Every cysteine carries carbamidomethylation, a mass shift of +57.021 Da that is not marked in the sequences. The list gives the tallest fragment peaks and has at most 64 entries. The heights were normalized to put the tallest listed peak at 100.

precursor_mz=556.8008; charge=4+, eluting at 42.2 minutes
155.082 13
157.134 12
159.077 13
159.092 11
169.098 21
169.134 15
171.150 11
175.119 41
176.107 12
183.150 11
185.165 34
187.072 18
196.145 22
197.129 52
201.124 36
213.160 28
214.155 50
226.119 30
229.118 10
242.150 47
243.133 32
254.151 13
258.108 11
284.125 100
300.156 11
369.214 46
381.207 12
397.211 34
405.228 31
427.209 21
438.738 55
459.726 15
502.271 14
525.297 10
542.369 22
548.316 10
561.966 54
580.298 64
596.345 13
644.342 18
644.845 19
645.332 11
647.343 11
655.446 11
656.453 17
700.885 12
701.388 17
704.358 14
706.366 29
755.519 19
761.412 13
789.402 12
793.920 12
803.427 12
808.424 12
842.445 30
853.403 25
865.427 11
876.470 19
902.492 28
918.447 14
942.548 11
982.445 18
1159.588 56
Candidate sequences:
1. ADIQIPADIKPADGRFGAGPSK - 90%
Chemical formula: C98H158N28O31; Calculated monoisotopic mass: 2223.1648 Da; Precursor error: +4.2 ppm; Bonds covered: 8 of 21; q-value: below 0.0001; Protein: Phosphoserine aminotransferase (serC, A0ABY6I9B9); Species: Streptomyces peucetius; Neutral mass: 2223.174 Da; Order not fixed by the main ion series: A1-D2, Q4-I5, A7-D8, P11-D13, G14-K22
Assigned peaks:
155.082 13 unassigned
157.134 12 unassigned
159.077 13 a2
159.092 11 unassigned
169.098 21 unassigned
169.134 15 unassigned
171.150 11 unassigned
175.119 41 unassigned
176.107 12 unassigned
183.150 11 unassigned
185.165 34 unassigned
187.072 18 b2
196.145 22 unassigned
197.129 52 unassigned
201.124 36 unassigned
213.160 28 unassigned
214.155 50 unassigned
226.119 30 internal AGP
229.118 10 unassigned
242.150 47 unassigned
243.133 32 unassigned
254.151 13 unassigned
258.108 11 unassigned
284.125 100 internal PAD
300.156 11 b3
369.214 46 unassigned
381.207 12 unassigned
397.211 34 internal IPAD
405.228 31 unassigned
427.209 21 unassigned
438.738 55 y9 2+
459.726 15 unassigned
502.271 14 unassigned
525.297 10 unassigned
542.369 22 unassigned
548.316 10 unassigned
561.966 54 y17 3+
580.298 64 y12 2+
596.345 13 unassigned
644.342 18 y13 2+
644.845 19 y13 2+ iso1
645.332 11 y7-H2O
647.343 11 unassigned
655.446 11 unassigned
656.453 17 unassigned
700.885 12 y14 2+
701.388 17 y14 2+ iso1
704.358 14 unassigned
706.366 29 unassigned
755.519 19 unassigned
761.412 13 unassigned
789.402 12 unassigned
793.920 12 y16 2+
803.427 12 unassigned
808.424 12 unassigned
842.445 30 y17 2+
853.403 25 unassigned
865.427 11 unassigned
876.470 19 y9
902.492 28 unassigned
918.447 14 unassigned
942.548 11 unassigned
982.445 18 unassigned
1159.588 56 y12

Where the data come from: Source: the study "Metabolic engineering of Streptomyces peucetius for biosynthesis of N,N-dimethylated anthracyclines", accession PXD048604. The material is from Streptomyces peucetius subsp. caesius. Peptides were produced with trypsin as the protease. Recorded with HCD fragmentation (instrument: Q Exactive HF).